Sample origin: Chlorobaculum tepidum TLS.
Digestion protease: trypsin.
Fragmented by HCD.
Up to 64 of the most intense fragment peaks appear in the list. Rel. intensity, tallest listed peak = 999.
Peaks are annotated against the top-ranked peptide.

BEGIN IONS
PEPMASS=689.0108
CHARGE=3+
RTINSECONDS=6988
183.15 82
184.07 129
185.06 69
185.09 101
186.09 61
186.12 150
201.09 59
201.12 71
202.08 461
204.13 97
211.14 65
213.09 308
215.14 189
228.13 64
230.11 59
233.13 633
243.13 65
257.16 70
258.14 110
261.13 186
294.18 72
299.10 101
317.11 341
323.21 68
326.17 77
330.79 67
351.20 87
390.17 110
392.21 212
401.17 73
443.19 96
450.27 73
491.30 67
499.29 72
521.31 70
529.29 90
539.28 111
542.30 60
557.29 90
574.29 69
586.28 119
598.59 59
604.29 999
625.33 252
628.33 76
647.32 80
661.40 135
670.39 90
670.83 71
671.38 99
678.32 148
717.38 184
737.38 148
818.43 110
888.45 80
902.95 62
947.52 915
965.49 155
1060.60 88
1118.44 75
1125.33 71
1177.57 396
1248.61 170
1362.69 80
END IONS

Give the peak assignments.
{"186.12": "y2-H2O", "204.13": "y2", "233.13": "a2", "261.13": "b2", "326.17": "b3-CH4SO", "390.17": "b3", "392.21": "y4", "401.17": "internal PDST", "574.29": "internal PDFTL", "586.28": "y6-H2O", "604.29": "y6", "717.38": "y7", "818.43": "y8", "888.45": "b8", "902.95": "y17^2", "965.49": "y9", "1177.57": "y11", "1248.61": "y12"}

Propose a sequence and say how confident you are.
M(ox)IEEGKIAPDFTLPDSTGK, secure, 99%

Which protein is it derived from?
thioredoxin-dependent peroxiredoxin (bcp-2, Q8KAZ7), residues 1 to 19.

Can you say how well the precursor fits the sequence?
m/z (calc) = 689.0101; error = +1.0 ppm.

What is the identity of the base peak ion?
It is y6 at m/z 604.29: the last 6 residues (PDSTGK), charge 1+.